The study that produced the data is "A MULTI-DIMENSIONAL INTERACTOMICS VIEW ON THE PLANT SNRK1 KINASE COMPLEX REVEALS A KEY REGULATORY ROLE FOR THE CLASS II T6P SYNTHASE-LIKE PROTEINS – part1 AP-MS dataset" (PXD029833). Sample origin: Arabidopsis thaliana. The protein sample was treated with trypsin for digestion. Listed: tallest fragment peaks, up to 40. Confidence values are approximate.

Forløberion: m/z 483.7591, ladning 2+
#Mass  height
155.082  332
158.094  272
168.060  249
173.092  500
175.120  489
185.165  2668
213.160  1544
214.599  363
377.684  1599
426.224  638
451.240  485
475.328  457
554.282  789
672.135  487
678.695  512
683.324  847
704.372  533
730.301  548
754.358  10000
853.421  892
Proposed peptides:
1) IVAEQHNR | secure, 99%
Mass error: -0.7 ppm
Matched intensity: 82%
Bond coverage: 6 of 7
From protein: 5'-3' exoribonuclease 4 (XRN4, Q9FQ04)
Protein positions: 851-858
Species: Arabidopsis thaliana
Residues the ladder does not order: H6-N7
Assignments:
158.094  y1-NH3
175.120  y1
185.165  a2
213.160  b2
377.684  y6 2+
426.224  y3
554.282  y4
683.324  y5
754.358  y6
853.421  y7